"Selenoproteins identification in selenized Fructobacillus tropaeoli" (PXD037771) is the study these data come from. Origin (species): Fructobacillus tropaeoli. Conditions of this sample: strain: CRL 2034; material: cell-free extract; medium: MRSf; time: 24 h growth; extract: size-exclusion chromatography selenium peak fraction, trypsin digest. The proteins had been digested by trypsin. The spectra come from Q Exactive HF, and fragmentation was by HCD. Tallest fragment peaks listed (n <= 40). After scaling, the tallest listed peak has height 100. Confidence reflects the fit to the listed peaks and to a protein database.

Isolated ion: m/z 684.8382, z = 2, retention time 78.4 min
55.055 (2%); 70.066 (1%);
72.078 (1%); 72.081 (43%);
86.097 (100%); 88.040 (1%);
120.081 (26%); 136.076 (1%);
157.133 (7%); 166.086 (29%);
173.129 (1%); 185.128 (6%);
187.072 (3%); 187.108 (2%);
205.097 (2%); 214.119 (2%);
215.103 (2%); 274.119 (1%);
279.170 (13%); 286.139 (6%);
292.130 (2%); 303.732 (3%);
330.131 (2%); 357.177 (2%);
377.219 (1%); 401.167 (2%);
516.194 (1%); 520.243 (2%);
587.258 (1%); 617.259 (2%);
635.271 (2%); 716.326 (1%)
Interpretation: FGSIDDVADVALF
Probability: 99%
Modified residues: none
Monoisotopic mass: 1367.6609 Da
Explained intensity: 94%
Order not fixed by the main ion series: F1-G2, I4-D5, V7-A11
Assigned peaks:
55.055 (2%) (?); 70.066 (1%) (?);
72.078 (1%) (?); 72.081 (43%) (immonium V);
86.097 (100%) (immonium L/I); 88.040 (1%) (immonium D);
120.081 (26%) (immonium F); 136.076 (1%) (?);
157.133 (7%) (AL-CO internal); 166.086 (29%) (y1);
173.129 (1%) (?); 185.128 (6%) (AL internal);
187.072 (3%) (AD internal); 187.108 (2%) (DV-CO internal);
205.097 (2%) (b2); 214.119 (2%) (?);
215.103 (2%) (DV internal); 274.119 (1%) (b3-H2O);
279.170 (13%) (y2); 286.139 (6%) (DVA internal);
292.130 (2%) (b3); 303.732 (3%) (?);
330.131 (2%) (DDV internal); 357.177 (2%) (ADVA internal);
377.219 (1%) (?); 401.167 (2%) (DDVA internal);
516.194 (1%) (?); 520.243 (2%) (b5);
587.258 (1%) (?); 617.259 (2%) (b6-H2O);
635.271 (2%) (b6); 716.326 (1%) (b7-H2O)